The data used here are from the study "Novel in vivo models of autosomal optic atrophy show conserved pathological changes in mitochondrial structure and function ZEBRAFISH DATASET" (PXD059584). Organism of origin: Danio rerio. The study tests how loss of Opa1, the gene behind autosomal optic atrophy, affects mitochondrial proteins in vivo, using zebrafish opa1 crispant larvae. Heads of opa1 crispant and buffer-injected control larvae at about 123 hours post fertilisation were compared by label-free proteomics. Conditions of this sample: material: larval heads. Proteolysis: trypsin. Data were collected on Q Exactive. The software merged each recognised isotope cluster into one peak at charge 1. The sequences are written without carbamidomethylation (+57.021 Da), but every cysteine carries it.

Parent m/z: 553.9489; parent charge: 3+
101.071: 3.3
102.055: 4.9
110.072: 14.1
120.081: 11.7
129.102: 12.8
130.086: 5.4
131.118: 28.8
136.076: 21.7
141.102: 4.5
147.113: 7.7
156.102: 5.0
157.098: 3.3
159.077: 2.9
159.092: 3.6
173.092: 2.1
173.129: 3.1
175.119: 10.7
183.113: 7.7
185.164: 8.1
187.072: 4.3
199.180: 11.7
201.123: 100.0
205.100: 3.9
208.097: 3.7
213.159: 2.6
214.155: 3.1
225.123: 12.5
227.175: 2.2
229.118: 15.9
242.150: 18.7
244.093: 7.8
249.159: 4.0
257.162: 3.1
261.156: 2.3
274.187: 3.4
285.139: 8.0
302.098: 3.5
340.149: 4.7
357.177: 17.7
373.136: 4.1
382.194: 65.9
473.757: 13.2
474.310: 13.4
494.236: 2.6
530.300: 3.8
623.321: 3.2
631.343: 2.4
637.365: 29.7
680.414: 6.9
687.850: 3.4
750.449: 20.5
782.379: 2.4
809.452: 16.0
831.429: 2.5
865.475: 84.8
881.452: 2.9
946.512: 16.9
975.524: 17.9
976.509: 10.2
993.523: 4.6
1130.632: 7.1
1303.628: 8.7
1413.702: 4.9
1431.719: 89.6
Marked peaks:
y1 +K 147.113
y5 680.414
y6 +E 809.452
y7 +H 946.512
y7(2+) 473.757
y8(2+) +L 530.300
y9 +A 1130.632
y11(2+) +ED 687.850
y12 +G 1431.719
b2 +DL 229.118
y1-H2O 129.102
y1-NH3 130.086
y12-H2O 1413.702
a2 201.123
GED internal 302.098
GEDA internal 373.136
Imm-E 102.055
Imm-H 110.072
Imm-Y 136.076
Ranked matches:
1) DLGEDALHEYLRTK - 99%
Calculated monoisotopic mass: 1658.8264 Da | Cleavages seen: 8 of 13 | From protein: 10-formyltetrahydrofolate dehydrogenase (aldh1l2, A0A8M1RK21) | Location: 904-917 | Organism: Danio rerio | Observed mass: 1658.825 Da